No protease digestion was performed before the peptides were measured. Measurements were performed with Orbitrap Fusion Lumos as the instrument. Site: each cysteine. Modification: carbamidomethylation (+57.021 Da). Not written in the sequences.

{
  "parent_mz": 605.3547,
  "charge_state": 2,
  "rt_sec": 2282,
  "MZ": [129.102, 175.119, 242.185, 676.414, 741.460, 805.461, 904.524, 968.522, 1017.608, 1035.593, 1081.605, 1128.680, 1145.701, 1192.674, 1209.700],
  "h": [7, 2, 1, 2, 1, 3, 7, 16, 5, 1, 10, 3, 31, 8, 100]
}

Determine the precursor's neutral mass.
1208.695 Da, calculated as (m/z − 1.00728) × 2.

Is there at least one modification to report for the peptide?
Reportable modification: yes; oxidation on M5.

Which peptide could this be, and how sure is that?
KLYEM(ox)ILKR [99%]

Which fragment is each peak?
ion	m/z
precursor	1209.700
y7	968.522
y8	1081.605
y7-CH4SO	904.524
y8-CH4SO	1017.608
y6	805.461
y1	175.119
y5	676.414
b8	1035.593
y6-CH4SO	741.460
b2	242.185

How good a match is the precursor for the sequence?
m/z (calc) = 605.3548; error = -0.2 ppm.

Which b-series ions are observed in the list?
b2 and b8.

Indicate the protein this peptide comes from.
ADP-ribosylation factor-like protein 4C (ARL4C, P56559), residues 174 to 182.